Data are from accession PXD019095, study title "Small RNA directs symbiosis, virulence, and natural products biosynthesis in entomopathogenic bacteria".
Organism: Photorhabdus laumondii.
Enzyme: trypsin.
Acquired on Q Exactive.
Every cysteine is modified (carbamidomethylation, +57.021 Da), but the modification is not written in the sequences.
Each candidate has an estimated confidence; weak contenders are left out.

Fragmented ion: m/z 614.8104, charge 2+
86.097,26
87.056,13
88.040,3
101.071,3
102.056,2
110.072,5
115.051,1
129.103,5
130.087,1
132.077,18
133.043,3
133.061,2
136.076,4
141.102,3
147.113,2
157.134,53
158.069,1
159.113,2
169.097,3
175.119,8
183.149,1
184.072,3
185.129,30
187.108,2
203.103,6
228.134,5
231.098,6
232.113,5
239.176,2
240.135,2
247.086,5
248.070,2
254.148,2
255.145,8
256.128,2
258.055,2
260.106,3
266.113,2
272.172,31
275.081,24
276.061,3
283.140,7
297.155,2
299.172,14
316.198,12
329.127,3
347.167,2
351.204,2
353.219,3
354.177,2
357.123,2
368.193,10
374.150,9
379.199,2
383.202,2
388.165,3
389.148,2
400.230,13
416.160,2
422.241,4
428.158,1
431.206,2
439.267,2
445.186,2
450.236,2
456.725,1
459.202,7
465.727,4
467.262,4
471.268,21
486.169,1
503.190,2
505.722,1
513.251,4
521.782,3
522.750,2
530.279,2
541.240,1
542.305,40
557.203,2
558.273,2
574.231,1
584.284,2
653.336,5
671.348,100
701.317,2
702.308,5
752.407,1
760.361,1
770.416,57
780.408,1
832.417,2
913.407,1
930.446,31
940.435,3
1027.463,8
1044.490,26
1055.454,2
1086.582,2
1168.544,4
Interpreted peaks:
y6: 671.348
y7: 770.416
a2: 157.134
y5: 542.305
y2: 272.172
y8: 930.446
b2: 185.129
imm(L/I): 86.097
y9: 1044.490
internal-NC: 275.081
y4: 471.268
b3: 299.172
imm(N): 87.056
y3: 400.230
internal-AAQP: 368.193
internal-NCV: 374.150
y2-NH3: 255.145
y9-NH3: 1027.463
y1: 175.119
b4: 459.202
y6-H2O: 653.336
internal-NC-CO: 247.086
internal-LN: 228.134
internal-CV-CO: 232.113
y8^2: 465.727
imm(C(cam)): 133.043
internal-CV: 260.106
imm(Q): 101.071
internal-LNC: 388.165
internal-CVE: 389.148
a4: 431.206
internal-NCVE: 503.190
a5: 530.279
y3-NH3: 383.202
b5: 558.273
y9^2: 522.750
internal-AQP: 297.155
imm(E): 102.056
y8-H2O^2: 456.725
y7-H2O: 752.407
b5-NH3: 541.240
Candidates:
1. ALNCVEAAQPR 99%
Chemical formula: C50H85N17O17S
Monoisotopic mass: 1227.6030 Da
Precursor mass error: +2.6 ppm
Intensity explained: 77%
Backbone bonds with an ion: 9 of 10
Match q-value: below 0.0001
Taxon: Photorhabdus laumondii